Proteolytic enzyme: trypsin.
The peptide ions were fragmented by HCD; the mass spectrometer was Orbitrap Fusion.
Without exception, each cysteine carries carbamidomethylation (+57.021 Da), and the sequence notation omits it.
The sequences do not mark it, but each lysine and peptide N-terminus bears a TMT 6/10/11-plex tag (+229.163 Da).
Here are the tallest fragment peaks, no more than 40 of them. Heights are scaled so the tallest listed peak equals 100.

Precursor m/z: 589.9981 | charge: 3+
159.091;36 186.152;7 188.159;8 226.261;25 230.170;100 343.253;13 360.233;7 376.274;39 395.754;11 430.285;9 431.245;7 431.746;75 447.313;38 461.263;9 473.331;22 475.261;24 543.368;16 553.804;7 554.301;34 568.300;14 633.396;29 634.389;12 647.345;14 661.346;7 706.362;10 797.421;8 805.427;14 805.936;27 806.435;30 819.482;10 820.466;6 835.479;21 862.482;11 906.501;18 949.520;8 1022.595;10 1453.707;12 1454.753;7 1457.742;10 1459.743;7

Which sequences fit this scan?
KCDSWWAK [confident]

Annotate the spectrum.
376.274 (y1+); 447.313 (y2+); 633.396 (y3+); 819.482 (y4+); 906.501 (y5+); 862.482 (b3+); 431.746 (b3++); 949.520 (b4+); 475.261 (b4++); 568.300 (b5++); 661.346 (b6++); 430.285 (y2-NH3+); 159.091 (imm(W)); 230.170 (intact tag)

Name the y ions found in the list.
y1, y2, y3, y4 and y5.